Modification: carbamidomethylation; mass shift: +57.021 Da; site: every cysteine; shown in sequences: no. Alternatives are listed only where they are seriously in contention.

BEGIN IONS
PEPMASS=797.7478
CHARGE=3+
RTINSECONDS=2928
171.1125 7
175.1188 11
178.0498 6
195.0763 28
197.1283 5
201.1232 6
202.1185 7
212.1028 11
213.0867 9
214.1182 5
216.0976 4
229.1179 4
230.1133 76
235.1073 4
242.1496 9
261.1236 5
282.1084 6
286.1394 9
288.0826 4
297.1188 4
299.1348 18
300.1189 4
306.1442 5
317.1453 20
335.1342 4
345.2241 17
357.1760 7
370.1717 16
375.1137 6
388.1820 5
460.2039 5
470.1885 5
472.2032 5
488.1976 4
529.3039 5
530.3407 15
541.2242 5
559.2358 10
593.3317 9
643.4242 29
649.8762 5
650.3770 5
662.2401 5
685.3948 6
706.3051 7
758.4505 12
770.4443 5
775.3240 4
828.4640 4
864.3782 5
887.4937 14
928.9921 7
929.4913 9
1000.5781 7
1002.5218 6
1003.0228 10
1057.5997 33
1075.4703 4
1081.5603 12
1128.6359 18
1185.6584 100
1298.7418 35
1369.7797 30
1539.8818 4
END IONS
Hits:
1) TQSAFSDDGLAIGAGLEDLGKGLR (confidence 99%)
Elemental formula: C102H167N29O37
Calculated mass: 2390.2078 Da
Precursor mass error: +5.8 ppm
Explained intensity: 84%
Bonds covered: 17 of 23
Precursor neutral mass: 2390.222 Da
Order taken from the database: T1-Q2, S6-D8, G9-L10, G20-K21, G22-L23
Peak annotations: {"175.1188": "y1", "345.2241": "y3", "530.3407": "y5", "643.4242": "y6", "758.4505": "y7", "887.4937": "y8", "1000.5781": "y9", "1057.5997": "y10", "529.3039": "y10²⁺", "1128.6359": "y11", "1185.6584": "y12", "593.3317": "y12²⁺", "1298.7418": "y13", "649.8762": "y13²⁺", "1369.7797": "y14", "685.3948": "y14²⁺", "1539.8818": "y16", "770.4443": "y16²⁺", "928.9921": "y19²⁺", "1002.5218": "y20²⁺", "1081.5603": "y22²⁺", "230.1133": "b2", "317.1453": "b3", "388.1820": "b4", "212.1028": "b2-H2O", "213.0867": "b2-NH3", "299.1348": "b3-H2O", "300.1189": "b3-NH3", "370.1717": "b4-H2O", "1075.4703": "b11-H2O", "202.1185": "a2", "171.1125": "int(GL)", "201.1232": "int(DL-CO)", "216.0976": "int(QS)", "229.1179": "int(DL)", "235.1073": "int(FS)", "242.1496": "int(GLA)", "286.1394": "int(DGL)", "288.0826": "int(DDG)", "306.1442": "int(SAF)", "357.1760": "int(DGLA)", "375.1137": "int(SDDG)", "650.3770": "y13²⁺+i", "929.4913": "y19²⁺+i", "1003.0228": "y20²⁺+i"}

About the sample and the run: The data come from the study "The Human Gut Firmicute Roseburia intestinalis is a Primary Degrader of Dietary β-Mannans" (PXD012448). The sample originates from Roseburia intestinalis L1-82. Mid-exponential cultures; bead-beating lysis, TCA precipitation, SDS-PAGE cut into five slices, in-gel tryptic digestion, C18 ZipTip desalting; nanoLC-MS/MS on Q Exactive; MaxQuant label-free quantification. Conditions of this sample: strain: L1-82; genome: PRJNA30005; medium: YCFA with 0.5% acetylated galactoglucomannan; time: mid-exponential phase. Digestion protease: trypsin. The peptide ions were fragmented by HCD; the mass spectrometer was Q Exactive.